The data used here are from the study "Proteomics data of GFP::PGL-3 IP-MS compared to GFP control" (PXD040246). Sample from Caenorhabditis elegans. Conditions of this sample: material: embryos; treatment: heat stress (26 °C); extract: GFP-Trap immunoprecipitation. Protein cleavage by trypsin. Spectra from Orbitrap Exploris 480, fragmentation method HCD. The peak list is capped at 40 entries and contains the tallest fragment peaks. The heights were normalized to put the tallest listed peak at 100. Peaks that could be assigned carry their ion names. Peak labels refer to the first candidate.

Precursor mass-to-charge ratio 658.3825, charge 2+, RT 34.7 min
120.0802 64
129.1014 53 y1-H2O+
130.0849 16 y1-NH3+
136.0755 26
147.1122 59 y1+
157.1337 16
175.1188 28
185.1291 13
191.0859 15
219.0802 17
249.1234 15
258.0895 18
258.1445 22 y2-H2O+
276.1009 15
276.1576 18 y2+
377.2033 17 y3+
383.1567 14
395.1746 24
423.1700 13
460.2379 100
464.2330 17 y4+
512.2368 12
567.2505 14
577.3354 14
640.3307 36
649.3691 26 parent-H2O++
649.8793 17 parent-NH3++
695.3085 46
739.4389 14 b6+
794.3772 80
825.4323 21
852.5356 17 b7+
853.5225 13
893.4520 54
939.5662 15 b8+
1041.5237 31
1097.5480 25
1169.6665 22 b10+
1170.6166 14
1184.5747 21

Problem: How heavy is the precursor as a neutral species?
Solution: From (m/z − 1.00728) × 2 we get 1314.750 Da.

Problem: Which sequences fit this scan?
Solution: IRVEQLLSTEK - secure

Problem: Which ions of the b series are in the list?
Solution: b6, b7, b8 and b10.